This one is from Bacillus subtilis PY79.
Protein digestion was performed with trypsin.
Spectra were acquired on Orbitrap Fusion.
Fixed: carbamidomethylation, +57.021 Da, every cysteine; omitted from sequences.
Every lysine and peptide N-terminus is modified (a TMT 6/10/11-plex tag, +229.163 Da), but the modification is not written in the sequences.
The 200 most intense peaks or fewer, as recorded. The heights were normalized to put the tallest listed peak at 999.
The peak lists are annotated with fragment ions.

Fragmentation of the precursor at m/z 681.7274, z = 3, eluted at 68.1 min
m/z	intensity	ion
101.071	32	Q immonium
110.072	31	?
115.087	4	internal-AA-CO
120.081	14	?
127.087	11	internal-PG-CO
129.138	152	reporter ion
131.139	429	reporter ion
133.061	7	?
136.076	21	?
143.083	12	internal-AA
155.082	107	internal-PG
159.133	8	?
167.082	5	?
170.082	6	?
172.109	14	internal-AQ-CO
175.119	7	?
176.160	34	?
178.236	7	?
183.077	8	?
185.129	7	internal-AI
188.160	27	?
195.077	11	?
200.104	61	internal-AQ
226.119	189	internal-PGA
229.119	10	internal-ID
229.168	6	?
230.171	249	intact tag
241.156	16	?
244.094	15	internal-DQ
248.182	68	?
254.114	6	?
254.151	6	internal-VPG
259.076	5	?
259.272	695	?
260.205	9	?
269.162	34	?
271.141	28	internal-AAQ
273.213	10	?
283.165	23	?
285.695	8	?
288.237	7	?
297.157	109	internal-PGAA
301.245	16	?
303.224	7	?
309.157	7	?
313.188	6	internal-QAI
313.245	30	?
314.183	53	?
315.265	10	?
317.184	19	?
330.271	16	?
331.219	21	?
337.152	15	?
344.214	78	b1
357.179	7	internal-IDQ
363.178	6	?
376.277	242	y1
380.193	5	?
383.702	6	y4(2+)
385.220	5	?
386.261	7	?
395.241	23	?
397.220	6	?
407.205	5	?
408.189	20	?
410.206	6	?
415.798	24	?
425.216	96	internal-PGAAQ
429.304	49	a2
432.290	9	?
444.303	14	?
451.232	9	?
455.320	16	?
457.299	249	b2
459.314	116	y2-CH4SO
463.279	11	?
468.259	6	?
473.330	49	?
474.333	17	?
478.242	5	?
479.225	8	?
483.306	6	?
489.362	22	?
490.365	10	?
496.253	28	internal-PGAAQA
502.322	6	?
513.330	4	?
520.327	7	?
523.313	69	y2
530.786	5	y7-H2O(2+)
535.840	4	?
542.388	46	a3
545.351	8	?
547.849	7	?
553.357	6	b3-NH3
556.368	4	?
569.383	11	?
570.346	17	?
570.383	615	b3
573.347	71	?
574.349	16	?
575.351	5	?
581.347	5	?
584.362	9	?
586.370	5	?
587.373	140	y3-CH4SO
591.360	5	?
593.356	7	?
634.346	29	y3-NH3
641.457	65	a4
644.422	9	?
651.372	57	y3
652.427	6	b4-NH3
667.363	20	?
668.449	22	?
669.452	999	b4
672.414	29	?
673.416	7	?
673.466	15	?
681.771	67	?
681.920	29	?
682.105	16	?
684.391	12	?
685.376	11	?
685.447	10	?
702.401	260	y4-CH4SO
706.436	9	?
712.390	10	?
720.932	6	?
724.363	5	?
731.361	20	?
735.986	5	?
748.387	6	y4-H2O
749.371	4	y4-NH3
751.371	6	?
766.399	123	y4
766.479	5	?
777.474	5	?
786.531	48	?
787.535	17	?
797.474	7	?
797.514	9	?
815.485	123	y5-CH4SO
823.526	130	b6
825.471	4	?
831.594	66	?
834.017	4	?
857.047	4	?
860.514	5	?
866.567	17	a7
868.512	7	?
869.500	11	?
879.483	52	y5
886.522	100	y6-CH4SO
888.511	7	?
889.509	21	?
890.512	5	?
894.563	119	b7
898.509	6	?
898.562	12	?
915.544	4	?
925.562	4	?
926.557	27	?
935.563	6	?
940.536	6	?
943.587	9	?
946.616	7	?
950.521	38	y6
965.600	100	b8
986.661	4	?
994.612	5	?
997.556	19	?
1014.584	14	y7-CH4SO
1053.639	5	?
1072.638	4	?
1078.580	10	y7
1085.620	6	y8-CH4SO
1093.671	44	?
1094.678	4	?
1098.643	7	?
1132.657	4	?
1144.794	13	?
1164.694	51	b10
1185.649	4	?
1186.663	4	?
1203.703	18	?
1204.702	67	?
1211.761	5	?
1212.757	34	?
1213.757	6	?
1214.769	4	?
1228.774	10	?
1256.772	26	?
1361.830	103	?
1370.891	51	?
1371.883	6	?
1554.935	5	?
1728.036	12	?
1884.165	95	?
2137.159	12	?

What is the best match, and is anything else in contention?
NLLVPGAAQAIDQM[Oxidation]K - confident, 99%

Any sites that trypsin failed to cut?
No missed cleavages.

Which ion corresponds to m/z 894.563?
m/z 894.563 is assigned as b7, that is, the first 7 residues (NLLVPGA), charge 1+.

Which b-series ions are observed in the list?
b1, b2, b3, b4, b6, b7, b8 and b10.

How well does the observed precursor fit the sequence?
The calculated m/z comes out at 681.7273, for an error of +0.2 ppm.